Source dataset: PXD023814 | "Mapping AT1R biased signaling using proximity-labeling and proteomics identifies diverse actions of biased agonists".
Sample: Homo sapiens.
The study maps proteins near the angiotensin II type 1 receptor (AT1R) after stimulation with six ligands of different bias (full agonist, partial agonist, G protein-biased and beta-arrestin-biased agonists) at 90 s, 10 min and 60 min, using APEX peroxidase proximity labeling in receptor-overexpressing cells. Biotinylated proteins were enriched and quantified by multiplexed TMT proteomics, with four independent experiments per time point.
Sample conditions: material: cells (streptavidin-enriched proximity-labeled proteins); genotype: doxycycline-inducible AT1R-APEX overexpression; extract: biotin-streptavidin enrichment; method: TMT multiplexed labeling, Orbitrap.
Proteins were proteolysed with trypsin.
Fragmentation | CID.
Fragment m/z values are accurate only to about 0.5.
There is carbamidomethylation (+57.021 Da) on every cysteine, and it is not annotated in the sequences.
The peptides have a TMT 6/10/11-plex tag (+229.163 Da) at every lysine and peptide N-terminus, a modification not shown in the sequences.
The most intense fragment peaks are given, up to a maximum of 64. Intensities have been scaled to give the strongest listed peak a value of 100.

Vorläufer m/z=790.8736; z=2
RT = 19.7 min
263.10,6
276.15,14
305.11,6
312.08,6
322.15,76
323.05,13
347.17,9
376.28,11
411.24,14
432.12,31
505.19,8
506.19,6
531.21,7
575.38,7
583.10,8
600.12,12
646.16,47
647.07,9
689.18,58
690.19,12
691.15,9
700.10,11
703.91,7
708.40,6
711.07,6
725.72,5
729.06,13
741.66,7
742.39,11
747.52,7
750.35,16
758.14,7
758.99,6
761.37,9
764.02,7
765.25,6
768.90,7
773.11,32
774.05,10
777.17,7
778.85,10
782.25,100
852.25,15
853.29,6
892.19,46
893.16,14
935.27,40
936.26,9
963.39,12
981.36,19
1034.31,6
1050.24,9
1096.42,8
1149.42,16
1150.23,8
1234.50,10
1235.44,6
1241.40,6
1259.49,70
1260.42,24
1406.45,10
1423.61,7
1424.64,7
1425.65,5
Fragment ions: 276.15 is y2 | 347.17 is y3 | 432.12 is b2 | 531.21 is b3 | 575.38 is y11++ | 600.12 is y6-H2O | 646.16 is b4 | 647.07 is b4 M+1 | 689.18 is y7 | 690.19 is y7 M+1 | 777.17 is b5 | 892.19 is b6 | 893.16 is b6 M+1 | 935.27 is y9 | 936.26 is y9 M+1 | 963.39 is b7 | 1034.31 is b8 | 1050.24 is y10 | 1149.42 is y11 | 1150.23 is y11 M+1 | 1234.50 is b10 | 1235.44 is b10 M+1 | 1406.45 is b12
Leading candidate: SDVDMDAAAEATR (99%)
Cleavages seen: 10 of 12
Organism: Homo sapiens
Order not fixed by the main ion series: S1-D2, A9-E10